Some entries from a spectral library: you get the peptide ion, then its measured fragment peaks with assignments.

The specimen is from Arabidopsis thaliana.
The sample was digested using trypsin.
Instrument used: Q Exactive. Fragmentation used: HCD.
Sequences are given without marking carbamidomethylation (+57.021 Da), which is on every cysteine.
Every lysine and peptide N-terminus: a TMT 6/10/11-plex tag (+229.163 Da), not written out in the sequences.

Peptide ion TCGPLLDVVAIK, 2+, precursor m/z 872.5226
110.070,"0.05"
120.080,"0.07"
136.074,"0.05"
159.092,"0.08"
173.148,"0.10"
175.155,"0.08"
183.147,"0.05"
220.013,"0.04"
226.118,"0.05"
226.725,"0.96"
229.116,"0.05"
230.169,"1.00" [intact tag]
248.179,"0.13"
261.814,"0.05"
281.405,"0.04"
287.189,"0.06"
303.220,"0.09" [a1]
331.215,"0.22" [b1]
376.273,"0.64" [y1]
430.282,"0.06"
463.246,"0.10" [a2]
489.354,"0.20" [y2]
491.245,"0.17" [b2]
521.622,"0.04"
548.264,"0.16" [b3]
560.394,"0.36" [y3]
638.856,"0.04"
659.457,"0.17" [y4]
730.404,"0.12" [a5]
733.529,"0.06"
758.399,"0.17" [b5]
758.531,"0.17" [y5]
759.393,"0.10" [b5 isotope]
761.436,"0.09"
830.478,"0.15"
844.471,"0.08"
864.017,"0.09" [precursor-NH3 2+]
930.484,"0.05"
943.559,"0.09"
986.500,"0.34" [b7]
987.502,"0.47"
1085.583,"0.09" [b8]
1086.580,"0.23"
1184.637,"0.10" [b9]
1185.649,"0.21"
1197.791,"0.10"
1254.794,"0.11"
1255.682,"0.07" [b10]
1256.682,"0.23"
1369.756,"0.07"
1414.813,"0.06"
1515.893,"0.07"
1586.918,"0.12"
1587.902,"0.19"
Reliability: 99%

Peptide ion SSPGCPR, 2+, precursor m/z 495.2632
110.073,"0.60"
112.089,"0.21" [imm(R-NH3)]
115.089,"0.13"
123.460,"0.05"
124.555,"0.05"
133.045,"0.38" [imm(C(cam))]
140.084,"0.22"
158.095,"0.27" [y1-NH3]
172.112,"0.07"
175.122,"0.38" [y1]
188.163,"0.13"
212.142,"0.10"
226.700,"0.22"
226.732,"0.49"
230.174,"0.63" [intact tag]
237.156,"0.12"
248.185,"0.34"
251.151,"0.06"
255.150,"0.72" [y2-NH3]
262.536,"0.07"
272.175,"0.31" [y2]
287.122,"0.07"
289.209,"0.07" [a1]
315.118,"0.16" [PGC internal]
317.210,"0.28" [b1]
376.242,"0.12" [a2]
386.225,"0.07" [b2-H2O]
404.242,"0.50" [b2]
415.183,"0.07" [y3-NH3]
468.015,"0.06"
480.257,"0.10"
558.315,"0.59" [b4]
569.263,"0.22" [y5-NH3]
575.352,"0.06"
586.287,"0.34" [y5]
627.347,"0.08"
673.323,"0.28" [y6]
690.359,"0.58" [a5]
718.355,"0.56" [b5]
720.352,"0.07"
760.350,"0.35"
814.359,"0.07"
815.362,"0.15"
831.394,"0.52"
832.394,"0.88"
833.397,"1.00"
Reliability: 99%

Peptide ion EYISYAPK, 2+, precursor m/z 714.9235
110.073,"0.08"
136.078,"0.11" [imm(Y)]
173.153,"0.10"
175.122,"0.06"
175.159,"0.07"
186.156,"0.09"
188.163,"0.06"
226.705,"0.34"
226.737,"0.28"
230.174,"1.00" [intact tag]
248.186,"0.09"
316.208,"0.05"
331.223,"0.18" [a1]
359.218,"0.48" [b1]
374.231,"0.10"
375.229,"0.05"
376.283,"0.27" [y1]
428.238,"0.12"
473.260,"0.09"
473.338,"0.88" [y2]
494.288,"0.11" [a2]
522.286,"0.40" [b2]
544.376,"0.17" [y3]
553.870,"0.07"
607.383,"0.06"
608.375,"0.09"
618.392,"0.06"
635.372,"0.28" [b3]
655.720,"0.05"
683.917,"0.07"
693.083,"0.11"
693.410,"0.34"
693.750,"0.55"
694.082,"0.55"
704.387,"0.07" [b4-H2O]
705.394,"0.08"
707.441,"0.14" [y4]
718.420,"0.06"
722.402,"0.21" [b4]
723.403,"0.23"
794.477,"0.13" [y5]
795.477,"0.27"
857.478,"0.08" [a5]
858.481,"0.10"
867.466,"0.06" [b5-H2O]
868.460,"0.16"
882.999,"0.10"
885.471,"0.13" [b5]
886.477,"0.22"
908.551,"0.08"
925.537,"0.08"
929.545,"0.07"
952.554,"0.06"
953.044,"0.08"
956.504,"0.11" [b6]
957.505,"0.33"
958.523,"0.09"
960.559,"0.13"
961.055,"0.26"
1071.612,"0.09"
1271.698,"0.15"
1272.705,"0.23"
1274.732,"0.16"
1275.732,"0.20"
Reliability: 99%

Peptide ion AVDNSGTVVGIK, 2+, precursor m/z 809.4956
110.073,"0.10"
138.057,"0.06"
173.153,"0.05"
175.122,"0.09"
175.155,"0.05"
176.162,"0.07"
186.156,"0.05"
188.163,"0.13"
226.725,"0.54"
230.173,"1.00" [intact tag]
248.185,"0.19"
273.217,"0.27" [a1]
301.212,"0.51" [b1]
365.230,"0.05"
369.093,"0.05"
372.289,"0.13" [a2]
376.281,"0.60" [y1]
377.238,"0.07"
377.291,"0.07" [y1 isotope]
400.282,"0.28" [b2]
489.371,"0.17" [y2]
490.333,"0.12"
515.311,"0.80" [b3]
546.389,"0.72" [y3]
546.489,"0.08"
593.800,"0.05"
629.357,"0.17" [b4]
645.457,"0.41" [y4]
688.412,"0.06"
716.390,"0.09" [b5]
744.530,"0.13" [y5]
755.363,"0.05"
773.404,"0.14"
787.989,"0.06"
800.487,"0.24" [precursor-H2O 2+]
800.986,"0.27" [precursor-NH3 2+]
830.449,"0.07"
845.586,"0.09" [y6]
846.470,"0.13" [a7]
856.450,"0.09" [b7-H2O]
863.400,"0.09"
874.462,"0.36" [b7]
902.604,"0.14" [y7]
945.545,"0.10" [a8]
955.519,"0.06" [b8-H2O]
956.525,"0.08"
973.528,"0.35" [b8]
989.636,"0.13" [y8]
1072.601,"0.24" [b9]
1074.558,"0.07"
1103.681,"0.30" [y9]
1129.623,"0.23" [b10]
1214.708,"0.05" [a11]
1218.710,"0.16" [y10]
1242.716,"0.15" [b11]
1317.781,"0.11" [y11]
1388.817,"0.07"
1389.844,"0.08"
1442.859,"0.06"
1443.824,"0.10"
1445.814,"0.09"
1459.848,"0.11"
1460.863,"0.32"
1461.859,"0.34"
Reliability: 99%

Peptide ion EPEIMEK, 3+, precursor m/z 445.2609
110.073,"0.02"
112.089,"0.02"
120.083,"0.09"
133.046,"0.04"
136.078,"0.02"
155.084,"0.27"
158.096,"0.04"
159.079,"0.01"
175.122,"0.12"
177.106,"0.03"
187.075,"0.03"
205.100,"0.02"
226.720,"0.06"
230.174,"0.11" [intact tag]
233.099,"0.02"
244.098,"0.03"
244.162,"0.02" [y2-H2O 2+]
248.184,"0.02"
256.134,"0.03"
259.144,"0.04"
276.138,"0.02"
276.172,"0.04"
284.129,"0.04"
331.223,"0.02" [a1]
333.161,"0.02"
341.152,"0.01"
345.203,"0.02"
359.219,"0.14" [b1]
363.172,"0.03"
369.194,"0.03"
370.180,"0.02"
376.283,"0.22" [y1]
387.205,"0.04"
388.247,"0.01"
391.168,"0.01"
404.233,"0.05"
416.244,"0.05"
430.293,"0.02"
447.319,"0.02"
456.274,"0.04" [b2]
460.227,"0.02"
487.318,"0.04" [y2-H2O]
489.367,"0.02"
505.328,"0.18" [y2]
529.331,"0.05"
550.348,"0.02"
551.302,"0.05"
557.324,"0.08" [a3]
558.335,"0.03" [a3 isotope]
576.406,"0.02"
585.319,"0.29" [b3]
591.301,"0.02"
598.357,"0.02"
608.326,"0.35"
636.370,"0.09" [y3]
670.407,"0.03" [a4]
698.405,"0.07" [b4]
719.358,"0.04"
737.372,"0.23"
759.360,"0.03"
760.353,"0.02"
776.382,"0.06"
777.373,"0.06"
794.394,"1.00"
Reliability: 99%

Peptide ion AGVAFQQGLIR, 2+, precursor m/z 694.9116
110.071,"0.19"
112.086,"0.04" [imm(R-NH3)]
115.086,"0.05"
116.071,"0.05"
120.080,"0.16" [imm(F)]
133.043,"0.04"
136.075,"0.08"
156.113,"0.04"
158.092,"0.07" [y1-NH3]
175.118,"0.51" [y1]
175.156,"0.06"
176.159,"0.07"
186.087,"0.04"
188.159,"0.09"
226.712,"0.19"
230.169,"1.00" [intact tag]
248.179,"0.21"
271.175,"0.07" [y2-NH3]
272.172,"0.07"
273.212,"0.12" [a1]
288.201,"0.05" [y2]
301.205,"0.13" [b1]
315.259,"0.08"
329.236,"0.05"
343.252,"0.14"
358.224,"0.14" [b2]
376.274,"0.21"
429.302,"0.11" [a3]
430.295,"0.04"
448.236,"0.08"
457.293,"0.17" [b3]
489.357,"0.10"
494.775,"0.11"
497.281,"0.06"
528.332,"0.27" [b4]
586.354,"0.05" [y5]
647.398,"0.04" [a5]
675.398,"0.20" [b5]
686.406,"0.06" [precursor-NH3 2+]
689.477,"0.07"
701.371,"0.06"
714.427,"0.05" [y6]
731.483,"0.05"
803.465,"0.13" [b6]
860.517,"0.05"
861.498,"0.07" [y7]
901.477,"0.05"
931.519,"0.05" [b7]
932.529,"0.21" [y8]
964.021,"0.05"
988.541,"0.15" [b8]
1047.593,"0.05"
1049.489,"0.07"
1073.639,"0.05" [a9]
1088.618,"0.14" [y10]
1101.618,"0.06" [b9]
1159.667,"0.09"
1160.655,"0.10"
1213.670,"0.05"
1214.684,"0.09" [b10]
1230.698,"0.21"
1231.694,"0.54"
1232.699,"0.55"
1236.654,"0.06"
Reliability: 99%